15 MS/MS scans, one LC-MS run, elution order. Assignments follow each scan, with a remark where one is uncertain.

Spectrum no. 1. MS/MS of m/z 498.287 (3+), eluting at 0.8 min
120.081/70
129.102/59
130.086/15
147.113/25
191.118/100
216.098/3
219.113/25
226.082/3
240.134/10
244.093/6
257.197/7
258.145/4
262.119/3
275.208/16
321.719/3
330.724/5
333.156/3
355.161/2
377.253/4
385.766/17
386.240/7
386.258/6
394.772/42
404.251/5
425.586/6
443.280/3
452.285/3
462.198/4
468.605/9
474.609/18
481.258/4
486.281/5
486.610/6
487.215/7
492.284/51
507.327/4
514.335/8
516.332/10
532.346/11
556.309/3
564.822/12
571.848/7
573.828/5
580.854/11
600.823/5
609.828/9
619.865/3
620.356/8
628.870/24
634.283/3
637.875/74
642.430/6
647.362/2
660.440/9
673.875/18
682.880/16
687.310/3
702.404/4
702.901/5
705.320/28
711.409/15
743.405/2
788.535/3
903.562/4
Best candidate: AFNEKDKKKEKK - 0.99
Explained intensity: 91%
Bond coverage: 11 of 11
Residues the ladder does not order: none
Peak assignments:
- 120.081: immonium F
- 129.102: y1-H2O
- 130.086: y1-NH3
- 147.113: y1
- 191.118: a2
- 216.098: int(NE-CO)
- 219.113: b2
- 226.082: int(NE-H2O)
- 240.134: int(EK-H2O)
- 244.093: int(NE)
- 257.197: y2-H2O
- 258.145: int(EK)
- 262.119: int(FN)
- 275.208: y2
- 321.719: y5-H2O 2+
- 330.724: y5 2+
- 333.156: b3
- 385.766: y6-H2O 2+
- 386.240: y3-H2O
- 386.258: y6-NH3 2+
- 394.772: y6 2+
- 404.251: y3
- 425.586: y10 3+
- 443.280: y7-H2O 2+
- 452.285: y7 2+
- 462.198: b4
- 474.609: y11 3+
- 481.258: b8 2+
- 487.215: int(NEKD)
- 492.284: precursor-H2O 3+
- 507.327: y8-H2O 2+
- 514.335: y4-H2O
- 516.332: y8 2+
- 532.346: y4
- 571.848: y9-H2O 2+
- 580.854: y9 2+
- 600.823: b10-H2O 2+
- 609.828: b10 2+
- 628.870: y10-H2O 2+
- 637.875: y10 2+
- 642.430: y5-H2O
- 660.440: y5
- 673.875: b11 2+
- 687.310: b6-H2O
- 702.404: y11-H2O 2+
- 702.901: y11-NH3 2+
- 705.320: b6
- 711.409: y11 2+
- 788.535: y6
- 903.562: y7

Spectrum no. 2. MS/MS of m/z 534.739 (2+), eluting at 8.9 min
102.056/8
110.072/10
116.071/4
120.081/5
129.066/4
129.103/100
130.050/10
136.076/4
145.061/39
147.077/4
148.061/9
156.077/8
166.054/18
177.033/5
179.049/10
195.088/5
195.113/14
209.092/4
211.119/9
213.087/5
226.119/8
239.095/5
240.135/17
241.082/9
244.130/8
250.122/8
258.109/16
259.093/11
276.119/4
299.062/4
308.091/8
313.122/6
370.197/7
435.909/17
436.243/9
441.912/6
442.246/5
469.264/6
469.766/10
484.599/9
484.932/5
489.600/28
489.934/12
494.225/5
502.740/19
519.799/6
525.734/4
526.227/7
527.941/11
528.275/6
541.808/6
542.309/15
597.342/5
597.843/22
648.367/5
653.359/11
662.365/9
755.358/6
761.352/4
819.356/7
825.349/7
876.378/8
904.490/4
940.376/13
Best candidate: KDGLEM[+15.9949]EKC - 0.90
Explained intensity: 16%
Bond coverage: 3 of 8
Residues the ladder does not order: G3-E7, K8-C9
Peak assignments:
- 102.056: immonium E
- 226.119: b2-H2O
- 244.130: b2
- 250.122: y2
- 502.740: precursor-CH4SO 2+
- 525.734: precursor-H2O 2+
- 526.227: precursor-NH3 2+
- 755.358: b7-CH4SO
- 761.352: y7-CH4SO
- 819.356: b7
- 825.349: y7
- 876.378: y8-CH4SO
- 940.376: y8

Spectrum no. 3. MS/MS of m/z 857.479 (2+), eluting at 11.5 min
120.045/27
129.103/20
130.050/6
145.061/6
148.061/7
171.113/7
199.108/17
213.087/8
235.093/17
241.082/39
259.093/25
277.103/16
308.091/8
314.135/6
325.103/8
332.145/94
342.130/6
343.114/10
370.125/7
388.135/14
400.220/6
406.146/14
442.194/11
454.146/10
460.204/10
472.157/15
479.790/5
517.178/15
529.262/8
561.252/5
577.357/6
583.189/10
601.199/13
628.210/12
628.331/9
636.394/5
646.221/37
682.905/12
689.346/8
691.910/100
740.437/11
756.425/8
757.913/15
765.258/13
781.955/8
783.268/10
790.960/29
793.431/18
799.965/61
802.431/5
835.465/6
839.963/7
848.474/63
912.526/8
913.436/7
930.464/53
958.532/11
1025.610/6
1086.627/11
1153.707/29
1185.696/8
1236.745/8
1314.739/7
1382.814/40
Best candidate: KAAEEVKRLKTQPTD - 0.99
Explained intensity: 60%
Bond coverage: 13 of 14
Residues the ladder does not order: A3-E4
Peak assignments:
- 171.113: int(PT-CO)
- 199.108: int(PT)
- 235.093: y2
- 241.082: int(EE-H2O)
- 259.093: int(EE)
- 314.135: y3-H2O
- 332.145: y3
- 400.220: b4
- 442.194: y4-H2O
- 460.204: y4
- 529.262: b5
- 561.252: y5
- 577.357: b10 2+
- 628.331: b6
- 682.905: b12-H2O 2+
- 689.346: y6
- 691.910: b12 2+
- 740.437: b13 2+
- 756.425: b7
- 757.913: y13 2+
- 781.955: b14-H2O 2+
- 790.960: b14 2+
- 793.431: y14 2+
- 802.431: y7
- 848.474: precursor-H2O 2+
- 912.526: b8
- 958.532: y8
- 1025.610: b9
- 1086.627: y9
- 1153.707: b10
- 1185.696: y10
- 1236.745: b11-H2O
- 1314.739: y11
- 1382.814: b12

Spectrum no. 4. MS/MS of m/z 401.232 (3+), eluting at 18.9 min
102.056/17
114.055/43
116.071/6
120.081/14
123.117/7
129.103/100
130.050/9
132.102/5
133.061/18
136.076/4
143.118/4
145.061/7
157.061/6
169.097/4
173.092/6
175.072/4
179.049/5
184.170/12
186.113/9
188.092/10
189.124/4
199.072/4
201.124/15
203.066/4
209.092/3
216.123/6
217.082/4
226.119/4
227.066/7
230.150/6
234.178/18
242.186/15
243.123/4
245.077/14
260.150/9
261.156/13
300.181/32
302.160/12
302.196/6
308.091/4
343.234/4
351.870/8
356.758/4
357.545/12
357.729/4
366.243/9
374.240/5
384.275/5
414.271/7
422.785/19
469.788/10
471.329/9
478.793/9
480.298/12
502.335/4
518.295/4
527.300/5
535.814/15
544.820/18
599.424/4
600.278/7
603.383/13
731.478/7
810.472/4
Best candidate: [+42.0106]-AEDIKTKIKN - 0.99
Explained intensity: 33%
Bond coverage: 9 of 9
Residues the ladder does not order: none
Peak assignments:
- 102.056: immonium E
- 114.055: b1
- 133.061: y1
- 261.156: y2
- 302.196: y5 2+
- 343.234: int(IKT)
- 357.729: y6-NH3 2+
- 366.243: y6 2+
- 374.240: y3
- 414.271: y7-NH3 2+
- 422.785: y7 2+
- 471.329: int(IKTK)
- 480.298: y8 2+
- 502.335: y4
- 535.814: y9-H2O 2+
- 544.820: y9 2+
- 603.383: y5
- 731.478: y6

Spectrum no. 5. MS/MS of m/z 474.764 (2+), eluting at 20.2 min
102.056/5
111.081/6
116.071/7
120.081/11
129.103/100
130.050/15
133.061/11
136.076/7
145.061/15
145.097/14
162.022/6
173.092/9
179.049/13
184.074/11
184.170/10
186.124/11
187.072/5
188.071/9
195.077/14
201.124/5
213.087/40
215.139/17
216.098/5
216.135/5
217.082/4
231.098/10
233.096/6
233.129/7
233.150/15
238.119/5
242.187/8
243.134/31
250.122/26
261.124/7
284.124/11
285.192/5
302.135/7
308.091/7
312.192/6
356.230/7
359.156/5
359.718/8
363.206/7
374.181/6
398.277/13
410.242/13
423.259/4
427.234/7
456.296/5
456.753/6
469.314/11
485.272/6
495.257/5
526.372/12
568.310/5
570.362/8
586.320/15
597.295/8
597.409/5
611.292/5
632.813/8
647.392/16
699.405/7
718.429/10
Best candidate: [+42.0106]-STAGKVIKC - 0.99
Explained intensity: 33%
Bond coverage: 6 of 8
Residues the ladder does not order: K5-V6, K8-C9
Peak assignments:
- 102.056: a1
- 130.050: b1
- 213.087: b2-H2O
- 231.098: b2
- 233.096: y2-NH3
- 250.122: y2
- 284.124: b3-H2O
- 285.192: int(GKV)
- 302.135: b3
- 356.230: int(AGKV)
- 359.156: b4
- 359.718: y7 2+
- 363.206: y3
- 398.277: int(GKVI)
- 410.242: y8 2+
- 568.310: b6-H2O
- 586.320: b6
- 647.392: y6
- 699.405: b7
- 718.429: y7

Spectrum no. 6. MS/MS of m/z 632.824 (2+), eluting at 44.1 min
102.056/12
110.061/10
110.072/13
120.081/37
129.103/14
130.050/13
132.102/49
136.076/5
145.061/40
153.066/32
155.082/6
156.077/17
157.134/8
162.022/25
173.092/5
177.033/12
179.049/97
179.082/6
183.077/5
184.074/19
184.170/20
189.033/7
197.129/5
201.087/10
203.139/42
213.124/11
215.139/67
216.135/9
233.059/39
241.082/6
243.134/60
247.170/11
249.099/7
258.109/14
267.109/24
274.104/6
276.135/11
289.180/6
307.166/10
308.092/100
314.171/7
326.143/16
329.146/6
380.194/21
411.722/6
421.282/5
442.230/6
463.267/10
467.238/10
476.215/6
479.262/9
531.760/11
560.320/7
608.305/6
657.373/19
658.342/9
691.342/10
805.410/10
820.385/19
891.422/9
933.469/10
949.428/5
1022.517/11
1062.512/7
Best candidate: IESKEAFQEAL - 0.99
Explained intensity: 32%
Bond coverage: 6 of 10
Residues the ladder does not order: I1-E2, S3-A6
Peak assignments:
- 102.056: immonium E
- 120.081: immonium F
- 132.102: y1
- 203.139: y2
- 215.139: a2
- 243.134: b2
- 314.171: y3-H2O
- 329.146: int(QEA)
- 442.230: y4-H2O
- 467.238: b8 2+
- 476.215: int(EAFQ)
- 531.760: b9 2+
- 658.342: b6
- 805.410: b7
- 933.469: b8
- 1022.517: y9
- 1062.512: b9

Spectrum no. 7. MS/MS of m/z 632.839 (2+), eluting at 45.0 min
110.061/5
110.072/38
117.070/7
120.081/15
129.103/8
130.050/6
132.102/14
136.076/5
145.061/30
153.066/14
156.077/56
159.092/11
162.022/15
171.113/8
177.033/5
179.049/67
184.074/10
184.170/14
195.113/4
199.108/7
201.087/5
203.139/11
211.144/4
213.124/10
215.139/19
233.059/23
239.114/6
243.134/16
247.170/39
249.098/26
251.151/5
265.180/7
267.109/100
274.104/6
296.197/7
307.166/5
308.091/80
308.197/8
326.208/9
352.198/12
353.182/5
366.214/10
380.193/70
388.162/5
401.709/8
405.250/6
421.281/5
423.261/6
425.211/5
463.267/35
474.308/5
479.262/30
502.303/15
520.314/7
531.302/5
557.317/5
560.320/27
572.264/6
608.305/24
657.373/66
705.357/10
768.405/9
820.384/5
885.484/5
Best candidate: [+42.0106]-SHLVEPPPPLH - 0.99
Explained intensity: 53%
Bond coverage: 9 of 10
Residues the ladder does not order: P9-L10
Peak assignments:
- 110.072: immonium H
- 130.050: b1
- 156.077: y1
- 195.113: int(PP)
- 211.144: int(PL)
- 239.114: a2
- 249.098: b2-H2O
- 251.151: y2-H2O
- 267.109: b2
- 308.197: int(PPL)
- 352.198: a3
- 353.182: b6 2+
- 366.214: y3
- 380.193: b3
- 401.709: b7 2+
- 405.250: int(PPPL)
- 463.267: y4
- 479.262: b4
- 502.303: int(PPPPL)
- 560.320: y5
- 608.305: b5
- 657.373: y6
- 705.357: b6
- 768.405: y7-H2O
- 885.484: y8

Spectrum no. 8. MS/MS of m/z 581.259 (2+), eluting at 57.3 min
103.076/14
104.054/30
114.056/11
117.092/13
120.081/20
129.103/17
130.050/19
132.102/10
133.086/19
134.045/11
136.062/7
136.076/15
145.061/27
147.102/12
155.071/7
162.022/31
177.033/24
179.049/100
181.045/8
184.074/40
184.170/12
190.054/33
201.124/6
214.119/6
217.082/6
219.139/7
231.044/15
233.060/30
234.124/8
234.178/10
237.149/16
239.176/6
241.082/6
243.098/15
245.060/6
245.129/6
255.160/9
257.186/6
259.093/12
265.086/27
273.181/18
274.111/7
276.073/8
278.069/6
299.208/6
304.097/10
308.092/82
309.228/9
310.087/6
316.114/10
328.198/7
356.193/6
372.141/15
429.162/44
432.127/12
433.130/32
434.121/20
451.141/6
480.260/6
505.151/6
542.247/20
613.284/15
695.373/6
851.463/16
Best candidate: [+42.0106]-AEEGIAAGGVMD - 0.99
Explained intensity: 18%
Bond coverage: 8 of 11
Residues the ladder does not order: A7-V10
Peak assignments:
- 104.054: immonium M
- 114.056: b1
- 134.045: y1
- 243.098: b2
- 265.086: y2
- 372.141: b3
- 429.162: b4
- 542.247: b5
- 613.284: b6

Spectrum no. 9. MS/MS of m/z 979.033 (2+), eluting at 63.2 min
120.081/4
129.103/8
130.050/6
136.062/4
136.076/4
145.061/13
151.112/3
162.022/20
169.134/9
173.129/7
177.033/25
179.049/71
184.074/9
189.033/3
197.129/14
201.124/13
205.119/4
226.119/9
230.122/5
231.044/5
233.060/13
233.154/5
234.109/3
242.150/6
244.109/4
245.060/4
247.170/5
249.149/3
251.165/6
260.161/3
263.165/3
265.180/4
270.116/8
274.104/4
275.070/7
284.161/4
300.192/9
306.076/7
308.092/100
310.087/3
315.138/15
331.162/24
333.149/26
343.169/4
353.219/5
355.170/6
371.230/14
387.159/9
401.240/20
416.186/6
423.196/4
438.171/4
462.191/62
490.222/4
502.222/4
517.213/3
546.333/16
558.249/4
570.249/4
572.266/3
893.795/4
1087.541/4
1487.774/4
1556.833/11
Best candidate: TVVAVGSGGKGKSGEIEPVSV - 0.90
Explained intensity: 12%
Bond coverage: 6 of 20
Residues the ladder does not order: T1-V2, G6-E17, P18-V19, S20-V21
Peak assignments:
- 173.129: a2
- 201.124: b2
- 205.119: y2
- 300.192: b3
- 353.219: b4-H2O
- 371.230: b4
- 401.240: y4
- 1487.774: y16
- 1556.833: b17

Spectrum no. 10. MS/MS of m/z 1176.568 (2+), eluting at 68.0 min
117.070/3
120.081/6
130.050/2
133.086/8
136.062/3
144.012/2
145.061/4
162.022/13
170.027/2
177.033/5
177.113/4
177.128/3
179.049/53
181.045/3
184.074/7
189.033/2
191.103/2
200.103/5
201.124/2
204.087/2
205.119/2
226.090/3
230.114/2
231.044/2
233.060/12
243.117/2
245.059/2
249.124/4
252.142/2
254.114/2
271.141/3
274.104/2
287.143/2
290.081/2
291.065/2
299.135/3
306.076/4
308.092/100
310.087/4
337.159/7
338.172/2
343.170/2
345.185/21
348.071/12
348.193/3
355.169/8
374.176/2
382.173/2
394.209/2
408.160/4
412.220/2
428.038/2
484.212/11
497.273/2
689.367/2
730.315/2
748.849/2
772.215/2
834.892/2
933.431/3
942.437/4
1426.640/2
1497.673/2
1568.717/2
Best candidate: QAAQGQYVHTGSSGAAATQSLFTA - 0.60
Peak assignments:
- 120.081: immonium F
- 191.103: y2
- 200.103: b2
- 254.114: b3-NH3
- 271.141: b3
- 338.172: y3
- 382.173: b4-NH3
- 730.315: b7-NH3
- 748.849: b16-H2O 2+
- 834.892: b18-H2O 2+
- 942.437: b20-H2O 2+
- 1426.640: b15-NH3
- 1497.673: b16-NH3
- 1568.717: b17-NH3

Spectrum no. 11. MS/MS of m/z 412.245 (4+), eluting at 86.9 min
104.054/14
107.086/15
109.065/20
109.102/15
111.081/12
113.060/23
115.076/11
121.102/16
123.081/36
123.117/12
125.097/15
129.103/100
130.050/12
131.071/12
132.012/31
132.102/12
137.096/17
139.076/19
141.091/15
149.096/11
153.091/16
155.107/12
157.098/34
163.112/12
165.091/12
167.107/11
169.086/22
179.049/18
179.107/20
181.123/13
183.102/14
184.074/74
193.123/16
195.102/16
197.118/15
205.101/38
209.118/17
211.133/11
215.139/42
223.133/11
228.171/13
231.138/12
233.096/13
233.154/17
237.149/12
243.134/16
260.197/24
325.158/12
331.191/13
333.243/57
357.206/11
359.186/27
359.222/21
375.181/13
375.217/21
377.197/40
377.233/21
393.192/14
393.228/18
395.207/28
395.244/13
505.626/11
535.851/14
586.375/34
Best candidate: LETMTGEKVKAVVKL - 0.90
Explained intensity: 13%
Bond coverage: 5 of 14
Residues the ladder does not order: L1-E2, T3-M4, G6-V13
Peak assignments:
- 104.054: immonium M
- 132.102: y1
- 215.139: a2
- 243.134: b2
- 260.197: y2
- 505.626: b14 3+
- 535.851: y10 2+
- 586.375: y11 2+

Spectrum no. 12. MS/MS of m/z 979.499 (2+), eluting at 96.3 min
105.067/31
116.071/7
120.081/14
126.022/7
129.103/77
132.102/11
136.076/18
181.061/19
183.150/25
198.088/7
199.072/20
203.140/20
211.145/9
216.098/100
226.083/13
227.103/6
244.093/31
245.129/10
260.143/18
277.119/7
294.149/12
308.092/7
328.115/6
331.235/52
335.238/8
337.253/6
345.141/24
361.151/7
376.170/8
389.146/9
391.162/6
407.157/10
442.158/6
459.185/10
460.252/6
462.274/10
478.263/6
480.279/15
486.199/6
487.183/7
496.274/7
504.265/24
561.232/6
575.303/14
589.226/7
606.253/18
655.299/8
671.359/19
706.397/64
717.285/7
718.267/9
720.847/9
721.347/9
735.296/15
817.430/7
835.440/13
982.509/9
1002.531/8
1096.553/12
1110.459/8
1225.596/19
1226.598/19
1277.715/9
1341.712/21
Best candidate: ENYPIPELGPNDVLLKM[+15.9949] - 0.90
Explained intensity: 27%
Bond coverage: 5 of 16
Residues the ladder does not order: E1-N2, P4-I5, P6-L8, G9-L15, K16-M17
Peak assignments:
- 136.076: immonium Y
- 216.098: a2
- 226.083: b2-H2O
- 244.093: b2
- 277.119: y2-NH3
- 294.149: y2
- 389.146: b3-H2O
- 407.157: b3
- 486.199: b4-H2O
- 487.183: b4-NH3
- 671.359: y12 2+
- 1002.531: y9
- 1277.715: y12-CH4SO
- 1341.712: y12

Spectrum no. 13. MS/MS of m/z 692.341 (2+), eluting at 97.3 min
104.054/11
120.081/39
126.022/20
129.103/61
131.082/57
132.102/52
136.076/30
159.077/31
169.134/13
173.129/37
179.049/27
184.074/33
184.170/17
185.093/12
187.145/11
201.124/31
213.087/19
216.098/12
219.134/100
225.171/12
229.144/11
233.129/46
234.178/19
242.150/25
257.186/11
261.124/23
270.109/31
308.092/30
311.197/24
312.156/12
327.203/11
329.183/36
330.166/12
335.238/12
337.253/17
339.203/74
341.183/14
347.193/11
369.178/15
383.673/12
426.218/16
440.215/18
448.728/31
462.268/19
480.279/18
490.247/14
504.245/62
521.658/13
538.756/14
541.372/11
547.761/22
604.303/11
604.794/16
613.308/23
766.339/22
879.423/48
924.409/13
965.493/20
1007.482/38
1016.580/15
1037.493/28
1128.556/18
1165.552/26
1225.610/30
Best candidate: SAPYMRSMLQSL - 0.99
Explained intensity: 36%
Bond coverage: 7 of 11
Residues the ladder does not order: S1-A2, M5-M8
Peak assignments:
- 104.054: immonium M
- 131.082: a2
- 132.102: y1
- 136.076: immonium Y
- 159.077: b2
- 201.124: y2-H2O
- 219.134: y2
- 329.183: y3-H2O
- 330.166: y3-NH3
- 347.193: y3
- 604.303: y10-H2O 2+
- 604.794: y10-NH3 2+
- 613.308: y10 2+
- 766.339: int(PYMRSM)
- 924.409: b8
- 965.493: y8
- 1037.493: b9
- 1128.556: y9
- 1165.552: b10
- 1225.610: y10

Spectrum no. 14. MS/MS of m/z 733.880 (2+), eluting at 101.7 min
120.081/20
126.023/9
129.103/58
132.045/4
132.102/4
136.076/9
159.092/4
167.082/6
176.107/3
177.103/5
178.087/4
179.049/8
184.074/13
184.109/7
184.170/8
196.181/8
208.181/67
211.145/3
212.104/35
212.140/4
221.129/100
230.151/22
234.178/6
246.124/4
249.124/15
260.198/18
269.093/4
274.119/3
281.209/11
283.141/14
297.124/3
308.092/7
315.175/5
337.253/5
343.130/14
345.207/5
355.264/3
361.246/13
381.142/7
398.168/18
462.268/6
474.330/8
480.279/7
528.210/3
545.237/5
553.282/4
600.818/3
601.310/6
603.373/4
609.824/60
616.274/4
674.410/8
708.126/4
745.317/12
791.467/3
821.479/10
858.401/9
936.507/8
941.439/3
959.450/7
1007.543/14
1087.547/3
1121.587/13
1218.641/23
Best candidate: TFPNADFAEITKL - 0.99
Explained intensity: 56%
Bond coverage: 11 of 12
Residues the ladder does not order: T1-F2
Peak assignments:
- 120.081: immonium F
- 132.102: y1
- 184.109: int(PN-CO)
- 212.104: int(PN)
- 212.140: int(TK-H2O)
- 221.129: a2
- 230.151: int(TK)
- 249.124: b2
- 260.198: y2
- 283.141: int(PNA)
- 361.246: y3
- 398.168: int(PNAD)
- 474.330: y4
- 545.237: int(PNADF)
- 600.818: y11-H2O 2+
- 601.310: y11-NH3 2+
- 603.373: y5
- 609.824: y11 2+
- 616.274: int(PNADFA)
- 674.410: y6
- 821.479: y7
- 936.507: y8
- 1007.543: y9
- 1121.587: y10
- 1218.641: y11

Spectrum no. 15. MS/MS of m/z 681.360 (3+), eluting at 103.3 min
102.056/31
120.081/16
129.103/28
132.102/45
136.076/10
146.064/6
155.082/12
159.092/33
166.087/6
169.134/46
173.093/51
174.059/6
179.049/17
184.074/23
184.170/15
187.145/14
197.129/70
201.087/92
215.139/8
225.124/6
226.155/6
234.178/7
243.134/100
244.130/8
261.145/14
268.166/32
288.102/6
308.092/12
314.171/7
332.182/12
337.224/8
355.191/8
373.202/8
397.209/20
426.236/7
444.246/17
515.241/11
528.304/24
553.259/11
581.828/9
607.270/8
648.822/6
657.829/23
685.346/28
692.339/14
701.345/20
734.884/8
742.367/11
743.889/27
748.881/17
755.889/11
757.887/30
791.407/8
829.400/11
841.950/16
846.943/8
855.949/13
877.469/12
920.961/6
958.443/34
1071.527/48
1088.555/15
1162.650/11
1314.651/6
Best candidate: [+42.0106]-MNARGLGSELKDSIPVAEL - 0.99
Explained intensity: 69%
Bond coverage: 14 of 18
Residues the ladder does not order: A3-R4, G5-L6, K11-D12, P15-V16
Peak assignments:
- 102.056: immonium E
- 132.102: y1
- 146.064: a1
- 169.134: int(PV-CO)
- 173.093: int(AE-CO)
- 174.059: b1
- 197.129: int(PV)
- 201.087: int(AE)
- 243.134: y2-H2O
- 244.130: int(KD)
- 261.145: y2
- 268.166: int(PVA)
- 288.102: b2
- 314.171: y3-H2O
- 332.182: y3
- 397.209: int(PVAE)
- 444.246: int(LKDS)
- 515.241: b4
- 528.304: y5
- 648.822: b12-H2O 2+
- 657.829: b12 2+
- 685.346: b6
- 692.339: b13-H2O 2+
- 701.345: b13 2+
- 742.367: b7
- 748.881: b14-H2O 2+
- 757.887: b14 2+
- 829.400: b8
- 846.943: b16-H2O 2+
- 855.949: b16 2+
- 958.443: b9
- 1071.527: b10
- 1314.651: b12

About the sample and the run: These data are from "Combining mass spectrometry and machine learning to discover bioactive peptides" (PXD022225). Source organism: Mus musculus. Peptidome map of seven metabolically active mouse tissues (liver, muscle, ileum, brain, pancreas, epididymal and subcutaneous fat) from four diabetes-research mouse groups: leptin receptor-deficient db/db versus db/+ on C57BL/KS, and C57BL/6J on low-fat versus high-fat diet, with 12 animals per group. The data were used to train a machine learning model that ranks candidate bioactive peptides, some of which were then tested for function. No protease digestion was performed before the peptides were measured. How were the ions fragmented? By HCD.